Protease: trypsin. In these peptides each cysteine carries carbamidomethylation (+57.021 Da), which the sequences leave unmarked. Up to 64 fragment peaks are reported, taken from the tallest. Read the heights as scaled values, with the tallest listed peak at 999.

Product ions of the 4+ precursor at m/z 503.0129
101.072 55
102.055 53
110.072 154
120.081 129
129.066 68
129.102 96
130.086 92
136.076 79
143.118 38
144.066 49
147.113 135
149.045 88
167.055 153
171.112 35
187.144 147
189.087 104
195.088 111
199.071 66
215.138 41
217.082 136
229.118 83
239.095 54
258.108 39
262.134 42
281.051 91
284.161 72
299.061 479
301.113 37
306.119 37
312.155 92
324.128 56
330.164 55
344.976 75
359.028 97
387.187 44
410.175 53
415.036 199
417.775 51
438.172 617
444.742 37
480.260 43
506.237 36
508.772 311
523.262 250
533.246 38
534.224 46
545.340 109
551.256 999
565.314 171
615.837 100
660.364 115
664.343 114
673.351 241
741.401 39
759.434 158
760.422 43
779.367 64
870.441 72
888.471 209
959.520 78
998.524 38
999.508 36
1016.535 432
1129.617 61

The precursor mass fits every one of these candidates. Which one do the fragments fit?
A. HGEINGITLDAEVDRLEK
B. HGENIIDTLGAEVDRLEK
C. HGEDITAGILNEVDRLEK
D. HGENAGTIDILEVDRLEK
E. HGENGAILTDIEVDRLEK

Choice B (HGENIIDTLGAEVDRLEK). b and y ions matched: 11 for A, 20 for B, 8 for C, 9 for D and 9 for E.

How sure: 0.99
Fragment ions:
- 101.072: int(GA-CO)
- 102.055: immonium E
- 110.072: immonium H
- 129.066: int(GA)
- 129.102: y1-H2O
- 130.086: y1-NH3
- 143.118: int(LG-CO)
- 147.113: y1
- 171.112: int(LG)
- 187.144: int(TL-CO)
- 189.087: int(DT-CO)
- 195.088: b2
- 199.071: int(DT-H2O)
- 215.138: int(TL)
- 217.082: int(DT)
- 229.118: int(ID)
- 258.108: int(GAE)
- 301.113: int(GEN)
- 306.119: b3-H2O
- 312.155: int(IDT-H2O)
- 324.128: b3
- 330.164: int(IDT)
- 387.187: int(DTLG)
- 410.175: a4
- 438.172: b4
- 444.742: y7^2
- 480.260: y8^2
- 508.772: y9^2
- 523.262: a5
- 533.246: b5-H2O
- 545.340: y4
- 551.256: b5
- 565.314: y10^2
- 615.837: y11^2
- 660.364: y5
- 664.343: b6
- 673.351: y12^2
- 759.434: y6
- 779.367: b7
- 888.471: y7
- 959.520: y8
- 998.524: y9-H2O
- 999.508: y9-NH3
- 1016.535: y9
- 1129.617: y10